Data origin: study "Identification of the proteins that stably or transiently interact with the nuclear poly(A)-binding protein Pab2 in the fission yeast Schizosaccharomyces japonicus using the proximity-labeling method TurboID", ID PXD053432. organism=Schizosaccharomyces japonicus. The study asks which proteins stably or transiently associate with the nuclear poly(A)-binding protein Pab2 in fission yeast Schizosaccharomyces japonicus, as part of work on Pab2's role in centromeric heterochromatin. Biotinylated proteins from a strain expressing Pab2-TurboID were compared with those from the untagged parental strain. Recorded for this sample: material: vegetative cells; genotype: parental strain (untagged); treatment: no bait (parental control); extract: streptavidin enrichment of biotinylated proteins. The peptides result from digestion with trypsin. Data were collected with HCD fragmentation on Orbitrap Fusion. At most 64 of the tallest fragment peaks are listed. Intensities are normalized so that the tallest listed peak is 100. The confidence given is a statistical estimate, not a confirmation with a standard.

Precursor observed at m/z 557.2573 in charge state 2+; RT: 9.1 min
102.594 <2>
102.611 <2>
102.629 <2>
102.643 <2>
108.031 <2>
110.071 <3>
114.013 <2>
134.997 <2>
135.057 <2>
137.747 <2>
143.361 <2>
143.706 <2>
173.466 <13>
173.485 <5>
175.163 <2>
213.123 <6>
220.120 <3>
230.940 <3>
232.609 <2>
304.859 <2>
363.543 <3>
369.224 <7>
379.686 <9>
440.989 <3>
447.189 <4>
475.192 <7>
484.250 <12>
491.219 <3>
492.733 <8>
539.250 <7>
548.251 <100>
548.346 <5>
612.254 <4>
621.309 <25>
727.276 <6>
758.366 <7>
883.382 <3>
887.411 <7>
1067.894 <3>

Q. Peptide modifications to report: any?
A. None.

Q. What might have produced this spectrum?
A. EPEHHDRPP 99%

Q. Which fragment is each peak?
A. 213.123 -> y(2) +PP; 369.224 -> y(3) +R; 484.250 -> y(4) +D; 621.309 -> y(5) +H; 758.366 -> y(6) +H; 379.686 -> y(6)++; 887.411 -> y(7) +E; 492.733 -> y(8)++ +P; 475.192 -> b(4)-H2O; 612.254 -> b(5)-H2O; 727.276 -> b(6)-H2O; 883.382 -> b(7)-H2O; 548.251 -> parent-H2O++; 110.071 -> immonium H

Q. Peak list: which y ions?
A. y2, y3, y4, y5, y6, y7 and y8.

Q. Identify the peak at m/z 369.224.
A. Peak m/z 369.224 -> y(3): the last 3 residues (RPP), charge 1+.

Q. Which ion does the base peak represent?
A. The peak at m/z 548.251 comes from parent-H2O++, that is, the whole peptide after loss of water.